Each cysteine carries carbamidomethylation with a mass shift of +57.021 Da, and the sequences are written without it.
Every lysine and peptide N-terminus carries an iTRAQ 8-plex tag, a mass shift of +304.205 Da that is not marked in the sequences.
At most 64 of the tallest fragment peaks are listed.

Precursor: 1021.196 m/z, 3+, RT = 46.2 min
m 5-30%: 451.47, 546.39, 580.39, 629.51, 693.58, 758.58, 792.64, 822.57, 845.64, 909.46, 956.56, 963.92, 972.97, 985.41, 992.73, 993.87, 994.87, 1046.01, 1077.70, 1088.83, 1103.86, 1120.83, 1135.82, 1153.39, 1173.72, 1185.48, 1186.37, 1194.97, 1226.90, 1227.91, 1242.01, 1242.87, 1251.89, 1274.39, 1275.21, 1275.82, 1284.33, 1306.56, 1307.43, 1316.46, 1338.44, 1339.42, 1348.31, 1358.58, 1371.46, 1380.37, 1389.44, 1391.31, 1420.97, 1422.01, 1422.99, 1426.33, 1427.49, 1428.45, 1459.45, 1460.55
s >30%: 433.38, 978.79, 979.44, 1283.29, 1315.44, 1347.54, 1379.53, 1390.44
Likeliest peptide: QLM[Oxidation]ESPANEM[Oxidation]TPTRFAEVIEK
Estimated probability: 99%
Other candidates: none close
Modifications: oxidation on M3 and oxidation on M10
Formula: C118[13C]14H217N33[15N]2O43S2
Cleavages seen: 9 of 20
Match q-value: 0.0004
From protein: Cytosol aminopeptidase (Lap3, Q68FS4)
Residues: 201-221
Residues the ladder does not order: M3-E4, S5-A7, N8-F15, A16-E17
Fragment annotation: 451.47 -> y1+ +K; 580.39 -> y2+ +E; 693.58 -> y3+ +I; 792.64 -> y4+ +V; 992.73 -> y6+ +AE; 1120.83 -> y17++; 1315.44 -> y20++ +LM[Oxidation]E; 433.38 -> b1+ +Q; 546.39 -> b2+ +L; 822.57 -> b4+ +M[Oxidation]E; 1077.70 -> b7+ +SPA; 1135.82 -> b17++; 1242.01 -> b19++ +VI; 1173.72 -> b8-H2O+; 1185.48 -> y18++ or b18++; 1306.56 -> b20++ or y20-H2O++

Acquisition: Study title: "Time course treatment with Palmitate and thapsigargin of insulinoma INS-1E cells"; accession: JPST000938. Sample from Rattus rattus. Conditions of this sample: material: INS-1E insulinoma cells; strain: INS-1E. Proteins were cut into peptides with trypsin. Acquisition details: instrument LTQ Orbitrap Velos, fragmentation CID. The fragment scans are low resolution (about ±0.5 m/z).